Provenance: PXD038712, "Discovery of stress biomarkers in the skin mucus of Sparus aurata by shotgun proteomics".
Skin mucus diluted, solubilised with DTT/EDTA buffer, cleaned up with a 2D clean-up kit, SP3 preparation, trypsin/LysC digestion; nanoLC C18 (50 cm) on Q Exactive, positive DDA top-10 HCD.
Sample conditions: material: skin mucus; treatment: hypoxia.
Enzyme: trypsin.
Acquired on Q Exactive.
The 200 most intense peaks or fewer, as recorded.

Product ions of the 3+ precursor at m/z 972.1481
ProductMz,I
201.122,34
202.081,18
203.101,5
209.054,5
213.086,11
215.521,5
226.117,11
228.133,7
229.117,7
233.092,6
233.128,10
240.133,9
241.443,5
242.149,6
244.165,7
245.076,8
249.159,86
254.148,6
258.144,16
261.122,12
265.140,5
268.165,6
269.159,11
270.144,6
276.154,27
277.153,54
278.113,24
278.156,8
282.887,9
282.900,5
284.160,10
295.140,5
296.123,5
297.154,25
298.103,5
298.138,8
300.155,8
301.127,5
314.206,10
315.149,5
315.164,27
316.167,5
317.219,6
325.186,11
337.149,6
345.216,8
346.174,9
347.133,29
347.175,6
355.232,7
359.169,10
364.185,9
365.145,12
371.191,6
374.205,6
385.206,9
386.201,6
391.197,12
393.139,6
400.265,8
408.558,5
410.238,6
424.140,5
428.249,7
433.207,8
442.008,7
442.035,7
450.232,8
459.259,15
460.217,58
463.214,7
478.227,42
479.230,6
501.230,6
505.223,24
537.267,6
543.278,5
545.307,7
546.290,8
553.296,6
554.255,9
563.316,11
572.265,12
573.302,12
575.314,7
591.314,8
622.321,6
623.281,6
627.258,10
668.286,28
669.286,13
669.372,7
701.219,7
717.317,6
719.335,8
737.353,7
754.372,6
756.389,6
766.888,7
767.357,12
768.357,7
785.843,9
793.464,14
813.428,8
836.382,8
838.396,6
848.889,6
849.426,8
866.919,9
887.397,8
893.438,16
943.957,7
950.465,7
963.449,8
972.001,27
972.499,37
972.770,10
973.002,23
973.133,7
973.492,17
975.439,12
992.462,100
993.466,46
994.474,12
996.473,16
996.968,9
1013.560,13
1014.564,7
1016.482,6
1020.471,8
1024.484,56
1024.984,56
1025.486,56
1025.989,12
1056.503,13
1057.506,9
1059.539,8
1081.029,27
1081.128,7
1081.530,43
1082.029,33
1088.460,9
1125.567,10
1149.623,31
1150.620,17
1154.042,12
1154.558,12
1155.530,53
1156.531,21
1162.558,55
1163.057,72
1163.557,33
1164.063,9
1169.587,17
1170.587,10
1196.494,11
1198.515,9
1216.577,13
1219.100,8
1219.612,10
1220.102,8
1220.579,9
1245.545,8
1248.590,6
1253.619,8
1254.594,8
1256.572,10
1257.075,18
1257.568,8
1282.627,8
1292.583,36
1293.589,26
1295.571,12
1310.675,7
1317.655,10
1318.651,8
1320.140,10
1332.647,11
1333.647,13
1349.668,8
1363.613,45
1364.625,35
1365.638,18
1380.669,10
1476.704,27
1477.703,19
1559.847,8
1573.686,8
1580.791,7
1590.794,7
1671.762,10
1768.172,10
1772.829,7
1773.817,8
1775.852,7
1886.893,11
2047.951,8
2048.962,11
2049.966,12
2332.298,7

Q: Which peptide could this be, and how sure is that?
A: IYNSIYIGSQDALIAHYPQVYNDEK
Reliability: 0.99

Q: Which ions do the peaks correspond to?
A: 992.462 [y8] | 249.159 [a2] | 1163.057 [y20^2+ 13C] | 460.217 [b4-18] | 1024.984 [y18^2+ 13C] | 1025.486 [y18^2+ 13C2] | 1024.484 [y18^2+] | 1162.558 [y20^2+] | 277.153 [b2] | 1155.530 [y9] | 993.466 [y8 13C] | 1363.613 [y11] | 1081.530 [y19^2+ 13C] | 478.227 [b4] | 1292.583 [y10] | 1364.625 [y11 13C] | 201.122 [int(SI)] | 1082.029 [y19^2+ 13C2] | 1163.557 [y20^2+ 13C2] | 347.133 [int(YNS-18)] | 668.286 [y5] | 1476.704 [y12] | 315.164 [int(NSI)] | 276.154 [y2] | 1081.029 [y19^2+] | 1293.589 [y10 13C] | 297.154 [int(NSI-18)] | 505.223 [y4] | 278.113 [int(YN)] | 1156.531 [y9 13C] | 1477.703 [y12 13C] | 1365.638 [y11 13C2] | 202.081 [int(NS)] | 258.144 [y2-18] | 669.286 [y5 13C] | 767.357 [y6] | 573.302 [b5-18] | 2049.966 [y18 13C2] | 391.197 [b3] | 975.439 [y8-17] | 365.145 [int(YNS)] | 994.474 [y8 13C2] | 1025.989 [y18^2+ 13C3] | 261.122 [int(YP)] | 1154.042 [y20-17^2+] | 1886.893 [y16-17] | 2048.962 [y18 13C] | 325.186 [int(PQV)] | 226.117 [int(PQ)] | 563.316 [a5] | 1320.140 [b23^2+] | 233.128 [int(YP-28)] | 1219.612 [y21^2+ 13C] | 1164.063 [y20^2+ 13C3] | 346.174 [int(SIY-18)] | 364.185 [int(SIY)] | 591.314 [b5] | 1253.619 [b22-18^2+] | 2047.951 [y18] | 1254.594 [b11] | 278.156 [b2 13C] | 1219.100 [y21^2+] | 245.076 [int(DE)] | 450.232 [a4] | 300.155 [int(DAL)] | 768.357 [y6 13C] | 1775.852 [y15] | 737.353 [b6-17] | 228.133 [int(QV)] | 754.372 [b6] | 717.317 [int(PQVYND)] | 386.201 [int(IGSQ)] | 393.139 [int(YND)] | 479.230 [b4 13C] | 301.127 [int(HY)] | 316.167 [int(NSI) 13C]

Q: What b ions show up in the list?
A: b2, b3, b4, b5, b6, b11 and b23.

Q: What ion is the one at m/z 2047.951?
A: Peak at m/z 2047.951, assigned y18: the last 18 residues (GSQDALIAHYPQVYNDEK), charge 1+.

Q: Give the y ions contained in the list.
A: y2, y4, y5, y6, y8, y9, y10, y11, y12, y15, y18, y19, y20 and y21.

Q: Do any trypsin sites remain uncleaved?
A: No missed cleavages.